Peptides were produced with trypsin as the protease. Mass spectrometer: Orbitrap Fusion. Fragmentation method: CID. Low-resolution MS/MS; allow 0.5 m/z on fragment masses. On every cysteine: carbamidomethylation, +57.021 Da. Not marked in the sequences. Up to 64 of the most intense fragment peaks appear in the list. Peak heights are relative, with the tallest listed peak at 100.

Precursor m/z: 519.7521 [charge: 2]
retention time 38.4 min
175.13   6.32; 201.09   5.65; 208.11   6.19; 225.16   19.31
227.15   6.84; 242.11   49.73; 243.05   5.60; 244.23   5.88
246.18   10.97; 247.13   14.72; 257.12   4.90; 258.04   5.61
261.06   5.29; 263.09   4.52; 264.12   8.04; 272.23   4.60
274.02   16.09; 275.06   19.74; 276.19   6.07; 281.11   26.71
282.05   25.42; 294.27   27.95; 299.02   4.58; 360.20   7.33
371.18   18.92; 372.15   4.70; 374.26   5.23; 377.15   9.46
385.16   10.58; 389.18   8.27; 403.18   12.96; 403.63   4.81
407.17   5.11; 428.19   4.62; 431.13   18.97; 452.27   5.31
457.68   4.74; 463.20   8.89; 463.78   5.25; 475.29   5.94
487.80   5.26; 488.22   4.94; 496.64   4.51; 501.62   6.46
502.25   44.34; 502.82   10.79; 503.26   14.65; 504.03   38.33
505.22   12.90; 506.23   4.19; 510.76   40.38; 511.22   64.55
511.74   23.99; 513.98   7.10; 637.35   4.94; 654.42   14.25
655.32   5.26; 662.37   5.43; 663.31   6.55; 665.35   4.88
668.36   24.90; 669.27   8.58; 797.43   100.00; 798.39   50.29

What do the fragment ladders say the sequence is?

A precursor at m/z 519.7521 with charge 2+ means a neutral mass of 1037.490 Da.

Beginning at water plus a proton (19.018), read the y ions from the C-terminus:
y1 175.13: +156.11 = R
y2 246.18: +71.05 = A
y3 377.15: +130.97 = M
y4 505.22: +128.07 = K/Q
y5 668.36: +163.14 = Y
y6 797.43: +129.07 = E
Between the last y ion and the whole peptide (MH+): 241.07 = perhaps K/Q + L/I (order unknown)

b ions in order from the N-terminus, measured from a proton (1.007):
b2 242.11: +241.10 = perhaps K/Q + L/I (order unknown)
b3 371.18: +129.07 = E
b5 662.37: +291.19 = perhaps C(+57.02) + M, or K/Q + Y (order unknown)
From the last b ion up to MH+ less water: 358.12 = a gap of unknown composition

So far the sequence reads [241.10 Da]EY(K/Q)MAR, with masses in place of the unread parts.

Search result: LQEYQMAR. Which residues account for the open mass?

The gap of 241.10 is LQ, calculated 241.143.
The whole peptide comes to 1037.496 Da, against 1037.490 measured.

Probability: 99%
Assigned peaks: y(1) 175.13, b(2)-NH3 225.16, b(2) 242.11, y(2) 246.18, y(3)-NH3 360.20, b(3) 371.18, b(3) isotope 372.15, y(3) 377.15, y(7)^2 463.20, y(4)-NH3 488.22, y(4) 505.22, parent-H2O^2 511.22, b(5) 662.37, y(5) 668.36, y(5) isotope 669.27, y(6) 797.43, y(6) isotope 798.39